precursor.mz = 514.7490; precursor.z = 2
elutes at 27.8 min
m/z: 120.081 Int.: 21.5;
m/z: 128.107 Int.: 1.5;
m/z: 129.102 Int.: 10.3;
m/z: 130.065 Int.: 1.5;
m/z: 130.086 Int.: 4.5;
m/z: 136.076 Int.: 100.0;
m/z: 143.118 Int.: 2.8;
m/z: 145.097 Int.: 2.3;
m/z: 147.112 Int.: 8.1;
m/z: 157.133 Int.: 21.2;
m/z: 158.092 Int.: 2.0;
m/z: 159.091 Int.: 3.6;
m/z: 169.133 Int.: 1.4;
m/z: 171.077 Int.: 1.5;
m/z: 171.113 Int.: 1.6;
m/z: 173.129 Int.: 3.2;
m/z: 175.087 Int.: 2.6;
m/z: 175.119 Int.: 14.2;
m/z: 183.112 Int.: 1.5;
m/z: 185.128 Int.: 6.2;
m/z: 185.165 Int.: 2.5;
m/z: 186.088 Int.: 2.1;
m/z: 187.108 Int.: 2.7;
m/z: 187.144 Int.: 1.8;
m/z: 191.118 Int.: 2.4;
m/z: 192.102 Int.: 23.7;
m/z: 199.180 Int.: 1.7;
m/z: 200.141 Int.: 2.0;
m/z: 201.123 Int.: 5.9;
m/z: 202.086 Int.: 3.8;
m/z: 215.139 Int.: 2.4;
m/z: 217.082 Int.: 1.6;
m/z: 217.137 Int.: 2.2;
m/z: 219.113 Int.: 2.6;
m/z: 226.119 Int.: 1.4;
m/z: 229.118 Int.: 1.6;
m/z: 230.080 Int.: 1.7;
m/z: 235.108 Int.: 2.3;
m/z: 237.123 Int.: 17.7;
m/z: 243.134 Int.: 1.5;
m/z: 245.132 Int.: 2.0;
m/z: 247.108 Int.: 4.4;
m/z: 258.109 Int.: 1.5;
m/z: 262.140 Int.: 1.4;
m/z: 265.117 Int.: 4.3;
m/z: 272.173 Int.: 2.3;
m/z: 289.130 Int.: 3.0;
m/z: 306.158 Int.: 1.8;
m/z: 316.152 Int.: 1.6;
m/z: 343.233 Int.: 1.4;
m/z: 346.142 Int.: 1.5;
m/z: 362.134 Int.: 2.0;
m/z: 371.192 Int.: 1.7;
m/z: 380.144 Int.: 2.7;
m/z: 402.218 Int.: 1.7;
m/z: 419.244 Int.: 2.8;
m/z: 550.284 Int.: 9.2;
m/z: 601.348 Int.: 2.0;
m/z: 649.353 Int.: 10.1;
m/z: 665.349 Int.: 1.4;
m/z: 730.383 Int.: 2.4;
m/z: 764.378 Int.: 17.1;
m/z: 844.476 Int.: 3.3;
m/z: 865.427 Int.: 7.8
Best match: YTDVMLMR
Confidence: 0.99
Formula: C44H73N11O13S2
Calculated monoisotopic mass: 1027.4831 Da
Intensity explained: 54%
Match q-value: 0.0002
Peak annotations: 136.076 = Y immonium; 158.092 = y1-NH3; 175.119 = y1; 217.082 = int. TD; 217.137 = int. ML-CO; 237.123 = a2; 245.132 = int. ML; 247.108 = b2-H2O; 265.117 = b2; 289.130 = y2-NH3; 306.158 = y2; 316.152 = int. TDV; 346.142 = int. DVM; 362.134 = b3-H2O; 380.144 = b3; 402.218 = y3-NH3; 419.244 = y3; 550.284 = y4; 649.353 = y5; 764.378 = y6; 865.427 = y7

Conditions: Enzymatic digestion was performed using trypsin. Instrument: Q Exactive HF, HCD.